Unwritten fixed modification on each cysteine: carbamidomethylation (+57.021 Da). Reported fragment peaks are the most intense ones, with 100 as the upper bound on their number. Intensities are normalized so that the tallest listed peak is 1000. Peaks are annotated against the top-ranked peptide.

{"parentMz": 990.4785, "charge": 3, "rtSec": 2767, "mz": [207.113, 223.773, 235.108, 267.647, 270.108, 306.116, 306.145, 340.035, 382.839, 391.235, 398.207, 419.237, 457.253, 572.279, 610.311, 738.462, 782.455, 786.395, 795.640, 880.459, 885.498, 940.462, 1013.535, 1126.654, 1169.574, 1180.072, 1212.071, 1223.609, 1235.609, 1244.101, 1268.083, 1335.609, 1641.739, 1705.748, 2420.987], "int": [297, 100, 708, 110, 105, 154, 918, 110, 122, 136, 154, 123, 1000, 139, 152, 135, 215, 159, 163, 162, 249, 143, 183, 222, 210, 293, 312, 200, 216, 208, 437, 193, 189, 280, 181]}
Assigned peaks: a2 (207.113), b2 (235.108), internal DGP (270.108), b3 (306.145), y4 (457.253), y5 (572.279), y22-CH4SO^2 (1180.072), y22^2 (1212.071), y15 (1705.748)
Peptide: YAAIQSGIM[Oxidation]LTVHAYTGDQM[Oxidation]TLDGPQR
Posterior probability: 0.90
PTMs: oxidation on M9 and oxidation on M20; Calculated monoisotopic mass: 2968.4059 Da; Precursor error: +2.6 ppm; Bonds covered: 6 of 26; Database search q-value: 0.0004

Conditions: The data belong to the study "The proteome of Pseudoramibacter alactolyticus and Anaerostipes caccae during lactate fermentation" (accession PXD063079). Species listed for the study: Anaerostipes caccae and Pseudoramibacter alactolyticus. Mid-exponential cell pellets lysed by bead beating in deoxycholate/B-PER, TCA precipitation, reduction/alkylation, trypsin digestion, C18 tip cleanup; label-free nanoLC-MS/MS on Q Exactive, C18, positive mode, Top10 DDA. Experimental condition: material: cells; time: mid-exponential phase. Enzyme: trypsin. The measurements used Q Exactive as the mass spectrometer and HCD for fragmentation.